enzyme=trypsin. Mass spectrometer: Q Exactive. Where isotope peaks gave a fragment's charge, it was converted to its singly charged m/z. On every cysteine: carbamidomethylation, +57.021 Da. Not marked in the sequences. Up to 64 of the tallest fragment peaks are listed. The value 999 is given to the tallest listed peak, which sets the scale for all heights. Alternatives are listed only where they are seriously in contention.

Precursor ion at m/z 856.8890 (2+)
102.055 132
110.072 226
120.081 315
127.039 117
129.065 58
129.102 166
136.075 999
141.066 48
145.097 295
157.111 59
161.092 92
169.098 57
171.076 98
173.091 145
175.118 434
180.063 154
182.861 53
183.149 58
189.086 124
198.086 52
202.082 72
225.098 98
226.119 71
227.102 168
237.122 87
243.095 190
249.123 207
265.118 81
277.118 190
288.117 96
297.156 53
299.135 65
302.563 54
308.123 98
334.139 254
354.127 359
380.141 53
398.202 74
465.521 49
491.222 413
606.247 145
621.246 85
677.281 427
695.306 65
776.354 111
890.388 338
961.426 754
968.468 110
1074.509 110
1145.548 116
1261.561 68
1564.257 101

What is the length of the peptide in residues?
Peptide length = 16 residues.

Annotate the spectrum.
Imm-Y	136.075
a2	161.092
b2-H2O	171.076
y1	175.118
b2	189.086
int(SN)	202.082
int(TY-CO)	237.122
int(TY)	265.118
int(TDA)	288.117
b3-H2O	334.139
int(YTD)	380.141
y4	491.222
y5	606.247
b6-H2O	621.246
y6	677.281
y7	776.354
y8	890.388
y9	961.426
y10	1074.509
y11	1145.548

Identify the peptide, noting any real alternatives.
#1 STYTDALANVADSNDR [0.99]

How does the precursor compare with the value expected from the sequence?
Error in ppm: -0.9 (calculated m/z 856.8897).

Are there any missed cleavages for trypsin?
None.